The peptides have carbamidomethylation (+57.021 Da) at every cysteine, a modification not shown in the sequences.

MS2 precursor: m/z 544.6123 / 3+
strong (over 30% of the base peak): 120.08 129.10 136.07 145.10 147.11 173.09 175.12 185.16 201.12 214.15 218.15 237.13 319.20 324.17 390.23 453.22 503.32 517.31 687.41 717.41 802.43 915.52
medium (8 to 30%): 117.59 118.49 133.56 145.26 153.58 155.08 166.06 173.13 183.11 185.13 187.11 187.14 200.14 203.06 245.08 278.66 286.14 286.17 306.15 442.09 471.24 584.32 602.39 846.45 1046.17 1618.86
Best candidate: VHSFISDEDVIATAK, 99%
Elemental formula: C72H114N18O25
Precursor mass error: -3.2 ppm
Intensity explained: 49%
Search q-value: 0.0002
From protein: Cobalt-precorrin-8X methylmutase (cbiC, A0A0K2GAX8)
Taxon: Nitrospira moscoviensis
Observed mass: 1630.815 Da
Residues whose order the peaks leave open: V1-H2, S6-D7
Annotated peaks:
129.10,y1-H2O
390.23,y4
237.13,b2
120.08,imm(F)
503.32,y5
147.11,y1
218.15,y2
319.20,y3
324.17,b3
201.12,y2-NH3
717.41,y7
453.22,b4-H2O
846.45,y8
245.08,internal DE
584.32,b5
471.24,b4
602.39,y6
203.06,internal SD
153.58,b3-H2O²⁺
187.11,y4-NH3²⁺
200.14,y2-H2O
306.15,b3-H2O
185.13,internal IA
Likely co-fragmented peptide: ATLDGLTQLR/2 at m/z 544.31, with b2 173.09, y1 175.12, b3 286.17, y4 517.31, y6 687.41, y7 802.43, y8 915.52

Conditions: Source species: Nitrospira moscoviensis. Sample conditions: run type: fraction series; strain: M-1; genome: NZ_CP011801.1; material: cells; medium: NOB mineral salts medium with nitrite; setting: membrane bioreactor, steady state; extract: soluble protein fraction, high pH reversed-phase fractionated; fraction: high pH fraction 5. Protease: trypsin. Instrument for these spectra: Q Exactive.